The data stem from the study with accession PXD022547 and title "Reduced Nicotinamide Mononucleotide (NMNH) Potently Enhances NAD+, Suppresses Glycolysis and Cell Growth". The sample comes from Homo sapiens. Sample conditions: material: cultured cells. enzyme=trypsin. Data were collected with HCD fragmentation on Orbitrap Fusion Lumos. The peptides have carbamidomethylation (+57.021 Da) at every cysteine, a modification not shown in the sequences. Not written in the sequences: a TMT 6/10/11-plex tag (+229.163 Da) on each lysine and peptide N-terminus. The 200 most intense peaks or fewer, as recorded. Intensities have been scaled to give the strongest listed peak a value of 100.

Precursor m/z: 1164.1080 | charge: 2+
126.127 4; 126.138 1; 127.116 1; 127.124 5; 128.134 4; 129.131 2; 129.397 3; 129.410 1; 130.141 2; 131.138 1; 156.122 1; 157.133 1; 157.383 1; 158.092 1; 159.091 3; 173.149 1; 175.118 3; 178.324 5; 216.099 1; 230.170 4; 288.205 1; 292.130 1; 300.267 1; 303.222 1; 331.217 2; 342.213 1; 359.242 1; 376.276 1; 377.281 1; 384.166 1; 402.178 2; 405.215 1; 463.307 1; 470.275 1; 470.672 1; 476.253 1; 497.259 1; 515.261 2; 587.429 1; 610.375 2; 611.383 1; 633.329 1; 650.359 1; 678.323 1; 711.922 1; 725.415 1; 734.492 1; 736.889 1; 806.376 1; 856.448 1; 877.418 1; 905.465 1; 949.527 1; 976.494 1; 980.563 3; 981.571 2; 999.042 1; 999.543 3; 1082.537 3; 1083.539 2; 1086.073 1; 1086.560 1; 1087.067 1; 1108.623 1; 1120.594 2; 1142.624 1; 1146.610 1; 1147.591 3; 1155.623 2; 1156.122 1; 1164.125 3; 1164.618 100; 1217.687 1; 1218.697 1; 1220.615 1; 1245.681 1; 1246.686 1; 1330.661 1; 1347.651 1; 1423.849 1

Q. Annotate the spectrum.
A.
y1 +K	376.276
y2 +S	463.307
y3 +F	610.375
y5 +MD	856.448
y7 +PE	1082.537
y9 +QH	1347.651
b1 +K	587.429
b2 +F	734.492
b4 +MD	980.563
b5 +Q	1108.623
b6 +H	1245.681
a6	1217.687
tag ion	230.170
reporter	126.127
reporter	127.124
reporter	128.134
reporter	129.131
reporter	130.141
reporter	131.138
y1 13C	377.281
y3 13C	611.383
b4 13C	981.571
y7 13C	1083.539
a6 13C	1218.697
b6 13C	1246.686

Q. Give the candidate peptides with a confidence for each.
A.
1) KFMDQHPEMDFSK [99%]

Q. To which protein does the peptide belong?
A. Nuclear migration protein nudC (NUDC, Q9Y266), residues 315 to 327.

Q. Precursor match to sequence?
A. The deviation from the calculated m/z of 1164.1102 is -1.9 ppm.

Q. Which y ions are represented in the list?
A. y1, y2, y3, y5, y7 and y9.